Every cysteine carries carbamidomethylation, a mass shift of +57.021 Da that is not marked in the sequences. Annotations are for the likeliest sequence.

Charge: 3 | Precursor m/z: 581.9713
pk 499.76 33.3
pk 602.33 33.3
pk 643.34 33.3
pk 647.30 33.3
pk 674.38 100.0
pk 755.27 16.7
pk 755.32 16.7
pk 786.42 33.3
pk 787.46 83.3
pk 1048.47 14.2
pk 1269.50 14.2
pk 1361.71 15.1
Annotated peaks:
y6: 674.38
y7: 787.46
b6: 643.34
Proposed peptides:
#1 ITEDAIENAIADEIVK (0.60)
Neutral mass: 1742.892 Da

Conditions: The sample: organism: Schwanniomyces etchellsii; strain: CECT 11406; material: yeast cells. Digestion enzyme: trypsin. MS used: TripleTOF 6600+.